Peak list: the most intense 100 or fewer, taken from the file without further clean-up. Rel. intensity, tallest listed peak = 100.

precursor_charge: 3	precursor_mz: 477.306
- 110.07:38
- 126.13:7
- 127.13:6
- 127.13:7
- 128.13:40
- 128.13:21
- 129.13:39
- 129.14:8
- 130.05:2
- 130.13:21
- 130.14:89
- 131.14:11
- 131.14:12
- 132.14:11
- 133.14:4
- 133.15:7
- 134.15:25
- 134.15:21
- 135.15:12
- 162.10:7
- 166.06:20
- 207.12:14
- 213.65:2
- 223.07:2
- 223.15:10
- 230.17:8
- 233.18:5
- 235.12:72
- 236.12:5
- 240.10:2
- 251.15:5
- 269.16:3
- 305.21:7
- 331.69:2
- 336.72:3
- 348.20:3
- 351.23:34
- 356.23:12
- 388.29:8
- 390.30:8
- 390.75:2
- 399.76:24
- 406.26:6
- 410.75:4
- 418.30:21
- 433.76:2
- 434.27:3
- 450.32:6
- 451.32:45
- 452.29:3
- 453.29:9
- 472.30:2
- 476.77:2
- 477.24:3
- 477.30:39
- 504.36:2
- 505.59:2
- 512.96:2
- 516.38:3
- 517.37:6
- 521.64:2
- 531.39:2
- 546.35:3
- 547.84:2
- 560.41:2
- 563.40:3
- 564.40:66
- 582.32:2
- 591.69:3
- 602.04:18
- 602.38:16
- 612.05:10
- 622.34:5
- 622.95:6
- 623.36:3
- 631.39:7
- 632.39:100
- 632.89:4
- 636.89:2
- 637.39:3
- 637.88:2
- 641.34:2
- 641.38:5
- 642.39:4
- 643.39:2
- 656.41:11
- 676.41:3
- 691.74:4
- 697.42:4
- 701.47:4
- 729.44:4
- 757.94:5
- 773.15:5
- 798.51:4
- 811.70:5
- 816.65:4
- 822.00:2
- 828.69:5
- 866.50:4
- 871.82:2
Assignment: (+304.21)-IVDPHIK(+304.21), high, 99%
PTMs: a TMTpro tag on the N-terminus and a TMTpro tag on K7; Formula: C54[13C]14H114N12[15N]4O16; Calculated mass: 1428.8950 Da; Share of listed intensity explained: 75%; Bond coverage: 6 of 6; Organism: Homo sapiens; Neutral mass: 1428.896 Da; Order not shown by the fragments: none
Fragment assignments: 451.32 [y(1)], 564.40 [y(2)], 701.47 [y(3)], 351.23 [y(3)^2], 798.51 [y(4)], 399.76 [y(4)^2], 418.30 [b(1)], 517.37 [b(2)], 632.39 [b(3)], 729.44 [b(4)], 866.50 [b(5)], 433.76 [b(5)^2], 390.30 [a(1)], 477.30 [prec^3], 207.12 [internal PH-CO], 223.15 [internal HI-CO], 235.12 [internal PH], 251.15 [internal HI], 348.20 [internal PHI], 110.07 [H immonium], 305.21 [tag ion], 126.13 [tag reporter], 127.13 [tag reporter], 127.13 [tag reporter], 128.13 [tag reporter], 128.13 [tag reporter], 129.13 [tag reporter], 129.14 [tag reporter], 130.13 [tag reporter], 130.14 [tag reporter], 131.14 [tag reporter], 131.14 [tag reporter], 132.14 [tag reporter], 133.14 [tag reporter], 133.15 [tag reporter], 134.15 [tag reporter], 134.15 [tag reporter], 135.15 [tag reporter], 236.12 [internal PH M+1]

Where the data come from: The sample was taken from Homo sapiens. The digest was prepared with trypsin. Note that the data were acquired on Orbitrap Astral with HCD fragmentation.